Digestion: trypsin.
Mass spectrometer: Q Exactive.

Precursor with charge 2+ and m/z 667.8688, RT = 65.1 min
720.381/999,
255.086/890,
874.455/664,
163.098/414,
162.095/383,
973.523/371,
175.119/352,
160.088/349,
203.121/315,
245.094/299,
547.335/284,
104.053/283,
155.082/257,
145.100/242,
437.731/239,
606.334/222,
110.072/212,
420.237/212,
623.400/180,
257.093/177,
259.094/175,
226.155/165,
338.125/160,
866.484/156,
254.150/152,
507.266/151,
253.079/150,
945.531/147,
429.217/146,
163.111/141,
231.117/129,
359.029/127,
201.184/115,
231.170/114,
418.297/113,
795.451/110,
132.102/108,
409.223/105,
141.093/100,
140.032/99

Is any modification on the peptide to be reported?
Yes: an iTRAQ 8-plex tag on the N-terminus.

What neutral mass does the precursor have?
From (m/z − 1.00728) × 2 we get 1333.723 Da.

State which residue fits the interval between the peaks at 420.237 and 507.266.
The gap comes to 87.029. The residue that fits is serine (S), residue mass 87.032.

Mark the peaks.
{"132.102": "y1 +L", "231.170": "y2 +V", "420.237": "b1 +(itraq8)-D", "507.266": "b2 +S", "606.334": "b3 +V", "720.381": "b4 +N", "874.455": "b6 +PG", "973.523": "b7 +V", "945.531": "a7", "254.150": "internal-PGV", "104.053": "immonium M"}

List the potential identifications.
  (itraq8)-DSVNPGVMVL (prob. 99%)

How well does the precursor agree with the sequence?
The error is +0.9 ppm, given a calculated m/z of 667.8682.